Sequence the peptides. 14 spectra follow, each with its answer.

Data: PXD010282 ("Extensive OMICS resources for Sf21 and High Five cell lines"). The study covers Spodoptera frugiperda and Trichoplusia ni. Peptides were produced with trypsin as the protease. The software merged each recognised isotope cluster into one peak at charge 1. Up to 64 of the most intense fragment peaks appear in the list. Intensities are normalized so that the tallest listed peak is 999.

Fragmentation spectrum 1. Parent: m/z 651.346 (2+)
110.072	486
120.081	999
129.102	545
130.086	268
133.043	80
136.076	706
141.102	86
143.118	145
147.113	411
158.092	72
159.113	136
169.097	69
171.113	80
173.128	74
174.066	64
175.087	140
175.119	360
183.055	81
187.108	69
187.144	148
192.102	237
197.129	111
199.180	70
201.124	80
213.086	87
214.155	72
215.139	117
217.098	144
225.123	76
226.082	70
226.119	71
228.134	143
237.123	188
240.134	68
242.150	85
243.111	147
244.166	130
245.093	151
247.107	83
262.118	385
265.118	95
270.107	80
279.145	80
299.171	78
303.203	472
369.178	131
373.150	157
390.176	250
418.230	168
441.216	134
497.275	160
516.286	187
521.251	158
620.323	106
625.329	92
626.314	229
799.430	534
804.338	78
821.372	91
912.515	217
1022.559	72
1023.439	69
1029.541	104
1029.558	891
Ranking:
1. FNQLGVQPN(deam)GVK, 0.99
Molecular formula: C58H92N16O18; Measured neutral mass: 1300.677 Da; Order not shown by the fragments: F1-N2, G5-P8, G10-V11
Fragment annotation: 120.08 immonium F | 129.10 y1-H2O | 130.09 y1-NH3 | 147.11 y1 | 245.09 b2-NH3 | 262.12 b2 | 270.11 int. PN(deam)G | 299.17 int. QLG | 303.20 y3 | 369.18 int. PN(deam)GV | 373.15 b3-NH3 | 390.18 b3 | 418.23 y4 | 626.31 y6-NH3 | 799.43 y8 | 912.52 y9

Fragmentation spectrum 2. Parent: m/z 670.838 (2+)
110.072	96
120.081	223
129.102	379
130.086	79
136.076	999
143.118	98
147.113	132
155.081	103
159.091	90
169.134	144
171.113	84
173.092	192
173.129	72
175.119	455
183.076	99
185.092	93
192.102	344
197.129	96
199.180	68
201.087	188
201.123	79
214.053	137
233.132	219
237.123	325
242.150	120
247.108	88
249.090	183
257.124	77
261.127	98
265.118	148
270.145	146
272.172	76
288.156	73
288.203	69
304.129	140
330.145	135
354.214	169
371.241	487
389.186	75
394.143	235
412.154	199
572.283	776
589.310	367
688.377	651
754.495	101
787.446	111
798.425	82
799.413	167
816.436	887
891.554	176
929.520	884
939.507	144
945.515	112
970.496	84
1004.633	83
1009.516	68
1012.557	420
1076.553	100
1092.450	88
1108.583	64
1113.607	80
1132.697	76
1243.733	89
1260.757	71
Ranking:
1. YTM(ox)LQVW(diox)PVR, 0.90
Molecular formula: C61H93N15O17S; Measured neutral mass: 1339.661 Da; Order not shown by the fragments: Y1-T2, P8-V9
Fragment annotation: 136.08 immonium Y | 159.09 immonium W | 169.13 int. PV-CO | 175.12 y1 | 197.13 int. PV | 233.13 int. M(ox)L-CO | 237.12 a2 | 242.15 int. LQ | 247.11 b2-H2O | 249.09 int. TM(ox) | 261.13 int. M(ox)L | 265.12 b2 | 354.21 y3-NH3 | 371.24 y3 | 389.19 int. M(ox)LQ | 394.14 b3-H2O | 412.15 b3 | 572.28 y4-NH3 | 589.31 y4 | 688.38 y5 | 799.41 y6-NH3 | 816.44 y6 | 929.52 y7 | 1012.56 y8-CH4SO | 1076.55 y8 | 1113.61 y9-CH4SO

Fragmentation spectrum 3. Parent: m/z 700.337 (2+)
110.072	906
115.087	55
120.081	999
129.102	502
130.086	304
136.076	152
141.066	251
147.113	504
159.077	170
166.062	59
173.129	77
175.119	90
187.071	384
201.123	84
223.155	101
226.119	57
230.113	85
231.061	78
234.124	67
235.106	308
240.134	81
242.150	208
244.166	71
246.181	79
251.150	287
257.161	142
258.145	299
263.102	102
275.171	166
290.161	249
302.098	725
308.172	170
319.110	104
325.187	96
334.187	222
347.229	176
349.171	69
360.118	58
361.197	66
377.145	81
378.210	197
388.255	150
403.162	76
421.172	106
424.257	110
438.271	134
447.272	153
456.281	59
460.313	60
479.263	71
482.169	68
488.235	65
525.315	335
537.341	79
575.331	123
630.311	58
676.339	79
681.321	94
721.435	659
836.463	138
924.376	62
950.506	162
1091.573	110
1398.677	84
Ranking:
1. ADDFNDPVHLQK at M+1, 0.99
Molecular formula: C61H91N17O21; Measured neutral mass: 1398.659 Da (M+1 peak); Order not shown by the fragments: A1-D2, P7-V8
Fragment annotation: 110.07 immonium H | 120.08 immonium F | 129.10 y1-H2O | 130.09 y1-NH3 | 147.11 y1 | 159.08 a2 | 187.07 b2 | 223.16 int. HL-CO | 231.06 int. DD | 235.11 int. DF-CO | 242.15 int. LQ | 251.15 int. HL | 257.16 y2-H2O | 258.15 y2-NH3 | 263.10 int. DF | 275.17 y2 | 302.10 b3 | 334.19 int. PVH | 377.15 int. DFN | 388.26 y3 | 447.27 int. PVHL | 525.32 y4 | 575.33 int. PVHLQ | 721.44 y6 | 836.46 y7 | 950.51 y8

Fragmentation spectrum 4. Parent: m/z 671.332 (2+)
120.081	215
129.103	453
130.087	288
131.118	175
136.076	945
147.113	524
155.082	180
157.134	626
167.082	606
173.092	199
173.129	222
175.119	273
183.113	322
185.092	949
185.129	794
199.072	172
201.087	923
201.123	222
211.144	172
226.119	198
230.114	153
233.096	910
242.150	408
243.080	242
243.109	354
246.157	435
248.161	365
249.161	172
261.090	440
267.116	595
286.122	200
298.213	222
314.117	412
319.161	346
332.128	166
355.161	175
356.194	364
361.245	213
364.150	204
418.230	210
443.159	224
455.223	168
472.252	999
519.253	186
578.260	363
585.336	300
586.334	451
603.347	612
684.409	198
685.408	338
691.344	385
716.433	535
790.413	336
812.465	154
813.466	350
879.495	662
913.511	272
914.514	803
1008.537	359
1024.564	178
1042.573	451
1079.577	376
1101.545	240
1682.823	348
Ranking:
1. EMAEYINQITK at M+2, 0.99
Molecular formula: C58H94N14O20S; Measured neutral mass: 1340.649 Da (M+2 peak); Order not shown by the fragments: E1-M2, N7-Q8
Fragment annotation: 129.10 y1-H2O | 130.09 y1-NH3 | 136.08 immonium Y | 147.11 y1 | 233.10 a2 | 243.08 b2-H2O | 248.16 y2 | 261.09 b2 | 314.12 b3-H2O | 332.13 b3 | 356.19 int. INQ | 361.25 y3 | 364.15 int. AEY | 443.16 b4-H2O | 519.25 int. YINQ | 585.34 y5-H2O | 603.35 y5 | 716.43 y6 | 879.50 y7 | 1008.54 y8 | 1079.58 y9

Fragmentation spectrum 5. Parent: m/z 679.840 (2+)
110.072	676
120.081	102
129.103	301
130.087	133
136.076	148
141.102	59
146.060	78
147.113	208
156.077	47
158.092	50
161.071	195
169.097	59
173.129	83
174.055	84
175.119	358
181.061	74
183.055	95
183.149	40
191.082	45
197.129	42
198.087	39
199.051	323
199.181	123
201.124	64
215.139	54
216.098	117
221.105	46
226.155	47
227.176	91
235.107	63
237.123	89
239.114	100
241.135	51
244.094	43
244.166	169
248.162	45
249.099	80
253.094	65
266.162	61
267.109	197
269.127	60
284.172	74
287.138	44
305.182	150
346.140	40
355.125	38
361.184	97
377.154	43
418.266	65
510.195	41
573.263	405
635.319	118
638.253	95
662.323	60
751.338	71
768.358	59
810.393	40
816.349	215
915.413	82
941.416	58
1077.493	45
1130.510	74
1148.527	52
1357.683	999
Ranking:
1. ILSQVGADPDADR at M+2, 0.90
Molecular formula: C56H93N17O22; Measured neutral mass: 1357.665 Da (M+2 peak); Order not shown by the fragments: S3-Q4, G6-D8, P9-D10, A11-D12
Fragment annotation: 158.09 y1-NH3 | 175.12 y1 | 199.18 a2 | 227.18 b2 | 361.18 y3 | 573.26 y5 | 816.35 y8 | 915.41 y9 | 1130.51 y11

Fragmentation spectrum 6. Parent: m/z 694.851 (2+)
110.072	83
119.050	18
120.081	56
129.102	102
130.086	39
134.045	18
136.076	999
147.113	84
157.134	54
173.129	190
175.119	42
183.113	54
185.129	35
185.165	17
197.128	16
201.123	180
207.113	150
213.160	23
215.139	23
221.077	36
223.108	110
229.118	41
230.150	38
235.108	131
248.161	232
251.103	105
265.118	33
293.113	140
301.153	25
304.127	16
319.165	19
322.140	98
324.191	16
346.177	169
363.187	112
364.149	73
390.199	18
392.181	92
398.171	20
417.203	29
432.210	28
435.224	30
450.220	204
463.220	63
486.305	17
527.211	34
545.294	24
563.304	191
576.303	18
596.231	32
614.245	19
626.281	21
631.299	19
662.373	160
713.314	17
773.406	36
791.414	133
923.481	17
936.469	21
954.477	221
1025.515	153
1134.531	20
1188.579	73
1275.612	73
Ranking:
1. ISYAYEVLSDTK, 0.99
Molecular formula: C63H97N13O22; Measured neutral mass: 1387.687 Da; Termini: one end was not made by the enzyme; Order not shown by the fragments: none
Fragment annotation: 129.10 y1-H2O | 130.09 y1-NH3 | 136.08 immonium Y | 147.11 y1 | 173.13 a2 | 183.11 b2-H2O | 185.17 int. VL-CO | 201.12 b2 | 207.11 int. YA-CO | 213.16 int. VL | 223.11 int. SY-CO | 229.12 int. EV | 230.15 y2-H2O | 235.11 int. YA | 248.16 y2 | 251.10 int. SY | 265.12 int. YE-CO | 293.11 int. YE | 304.13 int. SYA-H2O | 322.14 int. SYA | 346.18 b3-H2O | 363.19 y3 | 364.15 int. AYE | 392.18 int. YEV | 398.17 int. YAY | 432.21 y4-H2O | 435.22 b4 | 450.22 y4 | 463.22 int. AYEV | 527.21 int. YAYE | 545.29 y5-H2O | 563.30 y5 | 662.37 y6 | 773.41 y7-H2O | 791.41 y7 | 936.47 y8-H2O | 954.48 y8 | 1025.52 y9 | 1188.58 y10 | 1275.61 y11

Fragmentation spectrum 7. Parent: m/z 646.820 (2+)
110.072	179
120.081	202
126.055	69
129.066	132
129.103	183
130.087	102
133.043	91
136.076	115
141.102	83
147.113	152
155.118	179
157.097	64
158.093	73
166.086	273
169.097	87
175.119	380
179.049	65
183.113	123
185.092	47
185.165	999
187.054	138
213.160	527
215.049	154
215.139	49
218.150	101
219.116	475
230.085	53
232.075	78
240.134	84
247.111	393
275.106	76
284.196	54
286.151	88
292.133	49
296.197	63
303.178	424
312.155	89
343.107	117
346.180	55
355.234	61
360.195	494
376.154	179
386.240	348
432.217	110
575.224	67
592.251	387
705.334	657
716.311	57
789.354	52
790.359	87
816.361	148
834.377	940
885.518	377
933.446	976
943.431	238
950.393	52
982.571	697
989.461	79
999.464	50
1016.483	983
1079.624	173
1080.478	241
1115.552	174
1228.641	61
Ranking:
1. IVM(ox)VELC(cam)EQR, 0.99
Molecular formula: C53H93N15O18S2; Measured neutral mass: 1291.625 Da; Termini: one end was not made by the enzyme; Order not shown by the fragments: I1-V2
Fragment annotation: 133.04 immonium C(cam) | 158.09 y1-NH3 | 175.12 y1 | 185.17 a2 | 213.16 b2 | 219.12 int. VM(ox)-CO | 247.11 int. VM(ox) | 286.15 y2-NH3 | 296.20 b3-CH4SO | 303.18 y2 | 346.18 int. VM(ox)V | 360.20 b3 | 376.15 int. M(ox)VE | 432.22 y3 | 575.22 y4-NH3 | 592.25 y4 | 705.33 y5 | 816.36 y6-H2O | 834.38 y6 | 933.45 y7 | 1016.48 y8-CH4SO | 1080.48 y8 | 1115.55 y9-CH4SO

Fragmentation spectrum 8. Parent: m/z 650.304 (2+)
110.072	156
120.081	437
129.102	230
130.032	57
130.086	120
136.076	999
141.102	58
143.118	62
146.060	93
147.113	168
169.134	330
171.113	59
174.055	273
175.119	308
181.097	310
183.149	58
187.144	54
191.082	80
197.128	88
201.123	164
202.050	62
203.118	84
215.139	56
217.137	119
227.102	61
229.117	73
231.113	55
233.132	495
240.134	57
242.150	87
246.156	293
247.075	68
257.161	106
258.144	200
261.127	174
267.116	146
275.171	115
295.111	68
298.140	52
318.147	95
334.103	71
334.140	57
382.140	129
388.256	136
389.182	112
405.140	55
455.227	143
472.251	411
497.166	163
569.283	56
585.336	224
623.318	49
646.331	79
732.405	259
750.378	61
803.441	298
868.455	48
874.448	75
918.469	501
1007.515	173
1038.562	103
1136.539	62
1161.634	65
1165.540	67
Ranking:
1. YW(diox)DAFLPEAR, 0.90
Molecular formula: C61H82N14O18; Measured neutral mass: 1298.593 Da; Order not shown by the fragments: P7-E8
Fragment annotation: 120.08 immonium F | 136.08 immonium Y | 175.12 y1 | 227.10 int. PE | 246.16 y2 | 298.14 int. PEA | 334.10 int. W(diox)D | 334.14 int. DAF | 382.14 b2 | 405.14 int. W(diox)DA | 455.23 y4-NH3 | 472.25 y4 | 497.17 b3 | 585.34 y5 | 732.41 y6 | 803.44 y7 | 918.47 y8 | 1136.54 y9

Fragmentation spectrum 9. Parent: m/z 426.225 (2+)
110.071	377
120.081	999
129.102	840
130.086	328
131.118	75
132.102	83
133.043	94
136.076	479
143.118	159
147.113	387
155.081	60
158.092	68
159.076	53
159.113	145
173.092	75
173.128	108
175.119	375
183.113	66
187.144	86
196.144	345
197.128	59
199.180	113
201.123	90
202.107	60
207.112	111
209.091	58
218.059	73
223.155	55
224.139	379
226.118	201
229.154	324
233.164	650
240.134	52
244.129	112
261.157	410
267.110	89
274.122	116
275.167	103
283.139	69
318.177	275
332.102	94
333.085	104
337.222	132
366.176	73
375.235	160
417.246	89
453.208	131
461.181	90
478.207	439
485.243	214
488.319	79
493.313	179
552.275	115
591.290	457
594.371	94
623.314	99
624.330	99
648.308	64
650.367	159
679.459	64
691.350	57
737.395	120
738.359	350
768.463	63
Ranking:
1. IFLC(cam)GNK, 0.90
Molecular formula: C38H62N10O10S; Measured neutral mass: 850.435 Da; Order not shown by the fragments: none
Fragment annotation: 120.08 immonium F | 129.10 y1-H2O | 130.09 y1-NH3 | 133.04 immonium C(cam) | 147.11 y1 | 233.16 a2 | 244.13 y2-NH3 | 261.16 b2 | 318.18 y3 | 332.10 int. C(cam)GN | 461.18 y4-NH3 | 478.21 y4 | 591.29 b5 | 738.36 y6

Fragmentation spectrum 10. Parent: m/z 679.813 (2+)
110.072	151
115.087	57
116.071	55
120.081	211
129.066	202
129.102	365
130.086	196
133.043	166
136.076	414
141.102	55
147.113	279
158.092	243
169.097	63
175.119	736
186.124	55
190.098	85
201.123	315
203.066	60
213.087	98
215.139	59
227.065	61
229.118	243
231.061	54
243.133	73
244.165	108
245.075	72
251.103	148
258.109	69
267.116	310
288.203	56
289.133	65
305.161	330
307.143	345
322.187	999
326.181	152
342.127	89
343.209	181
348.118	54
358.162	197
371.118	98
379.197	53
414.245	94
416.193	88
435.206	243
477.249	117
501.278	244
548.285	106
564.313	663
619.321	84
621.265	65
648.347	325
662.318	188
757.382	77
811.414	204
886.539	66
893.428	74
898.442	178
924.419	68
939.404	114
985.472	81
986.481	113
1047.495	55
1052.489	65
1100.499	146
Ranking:
1. GAEDSSYFSAPAR at M+1, 0.90
Molecular formula: C58H84N16O22; Measured neutral mass: 1357.611 Da (M+1 peak); Order not shown by the fragments: G1-A2, P11-A12
Fragment annotation: 120.08 immonium F | 129.07 b2 | 136.08 immonium Y | 158.09 y1-NH3 | 175.12 y1 | 258.11 b3 | 326.18 y3-NH3 | 343.21 y3 | 414.25 y4 | 501.28 y5 | 648.35 y6 | 811.41 y7 | 898.44 y8 | 985.47 y9 | 986.48 y9 isotope | 1100.50 y10

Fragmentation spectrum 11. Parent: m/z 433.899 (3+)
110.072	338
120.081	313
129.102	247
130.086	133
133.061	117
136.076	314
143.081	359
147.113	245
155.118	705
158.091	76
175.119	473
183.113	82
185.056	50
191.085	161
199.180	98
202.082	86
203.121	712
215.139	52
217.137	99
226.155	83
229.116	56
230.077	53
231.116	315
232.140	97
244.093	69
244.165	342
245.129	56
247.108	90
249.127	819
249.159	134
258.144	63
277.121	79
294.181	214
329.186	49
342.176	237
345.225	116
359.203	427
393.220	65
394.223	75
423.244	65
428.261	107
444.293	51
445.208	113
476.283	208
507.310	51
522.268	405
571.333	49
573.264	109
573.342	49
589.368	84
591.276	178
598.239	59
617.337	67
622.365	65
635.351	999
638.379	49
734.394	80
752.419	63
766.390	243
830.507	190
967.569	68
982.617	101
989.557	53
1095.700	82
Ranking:
1. SMGGHGALISTLR, 0.90
Molecular formula: C54H94N18O17S; Measured neutral mass: 1298.675 Da; Termini: one end was not made by the enzyme; Order not shown by the fragments: S1-G4, G6-A7, S10-L12
Fragment annotation: 110.07 immonium H | 158.09 y1-NH3 | 175.12 y1 | 191.09 a2 | 476.28 y4 | 589.37 y5 | 598.24 b7 | 830.51 y8 | 967.57 y9

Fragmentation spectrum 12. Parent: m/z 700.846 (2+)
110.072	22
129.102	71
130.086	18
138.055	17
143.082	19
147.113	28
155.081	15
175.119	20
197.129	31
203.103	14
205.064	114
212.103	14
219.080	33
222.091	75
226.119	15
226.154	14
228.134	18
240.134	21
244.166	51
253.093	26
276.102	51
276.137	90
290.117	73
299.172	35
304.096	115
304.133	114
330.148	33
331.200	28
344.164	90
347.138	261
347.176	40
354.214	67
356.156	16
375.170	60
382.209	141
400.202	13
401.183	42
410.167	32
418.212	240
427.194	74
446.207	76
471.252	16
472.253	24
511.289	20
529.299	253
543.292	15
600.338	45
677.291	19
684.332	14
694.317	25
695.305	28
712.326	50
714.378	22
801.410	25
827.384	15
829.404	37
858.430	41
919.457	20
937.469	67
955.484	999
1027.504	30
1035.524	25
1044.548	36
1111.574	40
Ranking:
1. AAM(ox)GVPGSNAPTSPK, 0.99
Molecular formula: C58H97N17O21S; Measured neutral mass: 1399.677 Da; Termini: one end was not made by the enzyme; Order not shown by the fragments: P11-T12
Fragment annotation: 129.10 y1-H2O | 130.09 y1-NH3 | 143.08 b2 | 147.11 y1 | 155.08 int. PG | 197.13 int. VP | 205.06 int. M(ox)G | 219.08 int. AM(ox) | 226.12 b3-CH4SO | 226.15 y2-H2O | 244.17 y2 | 276.10 int. AM(ox)G | 290.12 b3 | 304.13 int. M(ox)GV | 331.20 y3 | 347.14 b4 | 356.16 int. PGSN | 375.17 int. AM(ox)GV | 382.21 b5-CH4SO | 401.18 int. M(ox)GVP | 418.21 a5 | 427.19 int. PGSNA | 446.21 b5 | 511.29 y5-H2O | 529.30 y5 | 600.34 y6 | 714.38 y7 | 801.41 y8 | 858.43 y9 | 937.47 y10-H2O | 955.48 y10 | 1111.57 y12

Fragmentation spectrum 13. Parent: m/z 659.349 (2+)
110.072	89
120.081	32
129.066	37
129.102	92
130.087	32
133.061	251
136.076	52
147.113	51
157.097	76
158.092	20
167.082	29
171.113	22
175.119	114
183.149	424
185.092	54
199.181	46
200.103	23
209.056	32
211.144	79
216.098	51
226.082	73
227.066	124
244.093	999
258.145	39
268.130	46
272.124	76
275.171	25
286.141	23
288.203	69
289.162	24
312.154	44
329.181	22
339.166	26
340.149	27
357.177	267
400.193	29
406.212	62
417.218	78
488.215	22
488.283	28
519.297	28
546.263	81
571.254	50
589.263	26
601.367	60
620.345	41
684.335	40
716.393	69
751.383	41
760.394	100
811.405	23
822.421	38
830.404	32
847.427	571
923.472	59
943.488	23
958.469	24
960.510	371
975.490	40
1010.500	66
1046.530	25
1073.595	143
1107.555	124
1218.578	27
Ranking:
1. DQIISTLEQNR at M+1, 0.90
Molecular formula: C54H93N17O21; Measured neutral mass: 1316.683 Da (M+1 peak); Order not shown by the fragments: D1-Q2, T6-L7
Fragment annotation: 158.09 y1-NH3 | 175.12 y1 | 216.10 a2 | 226.08 b2-H2O | 227.07 b2-NH3 | 244.09 b2 | 289.16 y2 | 329.18 a3 | 339.17 b3-H2O | 340.15 b3-NH3 | 357.18 b3 | 400.19 y3-NH3 | 417.22 y3 | 546.26 y4 | 760.39 y6 | 830.40 y7-NH3 | 847.43 y7 | 943.49 y8-NH3 | 960.51 y8 | 1073.60 y9

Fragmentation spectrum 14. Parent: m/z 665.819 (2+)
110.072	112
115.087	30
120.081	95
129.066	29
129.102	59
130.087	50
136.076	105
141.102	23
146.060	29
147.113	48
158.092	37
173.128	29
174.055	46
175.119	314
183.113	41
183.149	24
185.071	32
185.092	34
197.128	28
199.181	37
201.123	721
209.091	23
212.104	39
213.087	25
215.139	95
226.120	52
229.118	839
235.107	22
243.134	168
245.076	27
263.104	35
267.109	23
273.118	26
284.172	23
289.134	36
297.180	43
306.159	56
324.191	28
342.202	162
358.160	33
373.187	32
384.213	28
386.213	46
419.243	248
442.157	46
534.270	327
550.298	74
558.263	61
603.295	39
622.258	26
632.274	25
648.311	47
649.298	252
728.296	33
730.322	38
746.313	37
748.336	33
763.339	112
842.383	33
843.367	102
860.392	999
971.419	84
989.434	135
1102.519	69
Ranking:
1. DLLEPNN(deam)DIMR, 0.95
2. DLLEPN(deam)NDIMR, 0.05
Molecular formula: C55H91N15O21S; Measured neutral mass: 1329.623 Da; Order not shown by the fragments: D1-L2
Fragment annotation under the best match: 158.09 y1-NH3 | 175.12 y1 | 201.12 a2 | 212.10 int. PN | 215.14 int. LE-CO | 229.12 b2 | 243.13 int. LE | 289.13 y2-NH3 | 306.16 y2 | 324.19 b3-H2O | 342.20 b3 | 419.24 y3 | 442.16 int. PNN(deam)D | 534.27 y4 | 632.27 y5-NH3 | 649.30 y5 | 746.31 y6-NH3 | 763.34 y6 | 842.38 y7-H2O | 843.37 y7-NH3 | 860.39 y7 | 971.42 y8-H2O | 989.43 y8 | 1102.52 y9